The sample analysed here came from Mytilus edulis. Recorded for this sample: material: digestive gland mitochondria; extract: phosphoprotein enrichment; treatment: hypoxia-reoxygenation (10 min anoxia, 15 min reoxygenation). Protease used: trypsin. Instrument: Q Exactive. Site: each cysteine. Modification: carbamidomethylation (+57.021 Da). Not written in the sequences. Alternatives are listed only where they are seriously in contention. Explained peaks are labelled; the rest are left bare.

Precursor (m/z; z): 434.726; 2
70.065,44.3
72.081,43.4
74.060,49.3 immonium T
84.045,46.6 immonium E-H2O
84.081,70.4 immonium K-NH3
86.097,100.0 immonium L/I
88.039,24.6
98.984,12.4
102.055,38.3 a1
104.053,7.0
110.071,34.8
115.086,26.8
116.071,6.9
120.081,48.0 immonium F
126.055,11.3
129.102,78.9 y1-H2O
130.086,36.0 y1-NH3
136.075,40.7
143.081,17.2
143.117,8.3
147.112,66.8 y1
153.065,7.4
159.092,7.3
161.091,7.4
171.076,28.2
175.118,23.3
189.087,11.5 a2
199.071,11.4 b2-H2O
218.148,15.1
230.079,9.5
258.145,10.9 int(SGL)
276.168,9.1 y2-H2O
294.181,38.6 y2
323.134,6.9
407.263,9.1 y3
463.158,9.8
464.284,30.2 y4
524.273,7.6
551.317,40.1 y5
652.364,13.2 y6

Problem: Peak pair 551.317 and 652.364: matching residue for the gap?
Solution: It works out to 101.047, which fits threonine (T) (residue mass 101.048).

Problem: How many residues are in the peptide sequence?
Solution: It has 8 residues.

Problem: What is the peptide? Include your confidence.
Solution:
#1 ESTSGLFK	high

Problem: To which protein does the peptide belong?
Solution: GNPAT (MEDL_4526, A0A8S3Q2U0), residues 296 to 303; the same sequence is also encoded elsewhere (other genes: 1).

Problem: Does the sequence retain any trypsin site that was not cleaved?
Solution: No, none.

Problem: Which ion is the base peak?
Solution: At m/z 86.097: immonium L/I, corresponding to the immonium ion of leucine or isoleucine.

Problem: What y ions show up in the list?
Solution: y1, y2, y3, y4, y5 and y6.